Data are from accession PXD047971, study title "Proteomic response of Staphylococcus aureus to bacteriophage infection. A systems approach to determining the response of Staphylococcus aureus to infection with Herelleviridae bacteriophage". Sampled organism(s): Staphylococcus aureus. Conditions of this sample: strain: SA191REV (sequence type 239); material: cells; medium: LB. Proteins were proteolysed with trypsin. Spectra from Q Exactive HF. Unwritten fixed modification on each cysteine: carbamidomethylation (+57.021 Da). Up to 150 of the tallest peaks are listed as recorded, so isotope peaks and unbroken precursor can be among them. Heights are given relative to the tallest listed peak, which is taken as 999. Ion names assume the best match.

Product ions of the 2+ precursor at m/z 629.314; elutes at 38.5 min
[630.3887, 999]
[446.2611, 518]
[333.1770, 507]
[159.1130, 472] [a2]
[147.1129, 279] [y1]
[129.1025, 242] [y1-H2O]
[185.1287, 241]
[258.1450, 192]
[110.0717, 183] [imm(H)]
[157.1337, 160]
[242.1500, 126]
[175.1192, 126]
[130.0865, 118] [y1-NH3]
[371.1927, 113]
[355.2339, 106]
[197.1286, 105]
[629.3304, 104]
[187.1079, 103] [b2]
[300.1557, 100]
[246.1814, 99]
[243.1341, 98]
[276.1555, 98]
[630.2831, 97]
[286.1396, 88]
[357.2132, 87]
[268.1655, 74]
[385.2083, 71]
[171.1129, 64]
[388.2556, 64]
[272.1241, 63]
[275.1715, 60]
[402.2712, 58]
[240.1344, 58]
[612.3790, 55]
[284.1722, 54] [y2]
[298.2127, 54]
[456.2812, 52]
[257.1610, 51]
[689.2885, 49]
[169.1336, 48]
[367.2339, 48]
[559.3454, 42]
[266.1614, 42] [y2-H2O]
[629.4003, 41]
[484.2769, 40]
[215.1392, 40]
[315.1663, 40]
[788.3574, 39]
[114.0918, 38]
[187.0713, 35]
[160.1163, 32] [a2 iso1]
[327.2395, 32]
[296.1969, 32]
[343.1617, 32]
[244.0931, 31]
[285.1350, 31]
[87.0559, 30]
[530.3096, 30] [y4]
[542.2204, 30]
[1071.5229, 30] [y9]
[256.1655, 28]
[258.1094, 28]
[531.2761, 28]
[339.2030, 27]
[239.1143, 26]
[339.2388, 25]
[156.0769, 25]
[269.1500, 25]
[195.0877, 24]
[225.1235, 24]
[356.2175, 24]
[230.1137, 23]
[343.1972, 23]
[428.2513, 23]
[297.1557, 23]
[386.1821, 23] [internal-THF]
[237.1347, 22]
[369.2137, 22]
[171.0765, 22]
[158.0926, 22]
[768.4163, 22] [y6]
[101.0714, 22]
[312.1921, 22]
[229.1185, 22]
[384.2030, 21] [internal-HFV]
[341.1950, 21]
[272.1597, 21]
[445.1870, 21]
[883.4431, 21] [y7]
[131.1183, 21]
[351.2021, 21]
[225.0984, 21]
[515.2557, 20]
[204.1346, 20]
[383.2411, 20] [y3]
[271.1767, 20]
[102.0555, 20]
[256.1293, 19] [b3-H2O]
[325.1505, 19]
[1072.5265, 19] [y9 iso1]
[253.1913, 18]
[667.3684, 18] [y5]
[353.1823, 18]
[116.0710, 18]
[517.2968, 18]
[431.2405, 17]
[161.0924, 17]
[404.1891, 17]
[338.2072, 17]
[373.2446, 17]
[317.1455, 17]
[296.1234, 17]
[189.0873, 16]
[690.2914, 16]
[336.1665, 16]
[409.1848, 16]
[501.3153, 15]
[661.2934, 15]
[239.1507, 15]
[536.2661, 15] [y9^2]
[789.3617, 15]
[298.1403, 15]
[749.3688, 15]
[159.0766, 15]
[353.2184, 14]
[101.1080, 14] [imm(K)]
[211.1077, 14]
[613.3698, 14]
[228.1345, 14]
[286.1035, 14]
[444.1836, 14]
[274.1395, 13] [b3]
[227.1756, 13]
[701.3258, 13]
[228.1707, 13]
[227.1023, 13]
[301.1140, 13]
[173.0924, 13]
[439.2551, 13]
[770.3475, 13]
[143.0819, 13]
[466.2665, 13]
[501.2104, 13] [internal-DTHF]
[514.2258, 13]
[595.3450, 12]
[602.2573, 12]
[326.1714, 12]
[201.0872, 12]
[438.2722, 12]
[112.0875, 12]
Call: SVSTDTHFVHK (prob. 0.98)
Monoisotopic mass: 1256.6149 Da
Share of listed intensity explained: 21%
Bonds covered: 9 of 10
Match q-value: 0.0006
Taxon: Staphylococcus aureus
Neutral mass: 1256.613 Da
Specificity: one end was not made by the enzyme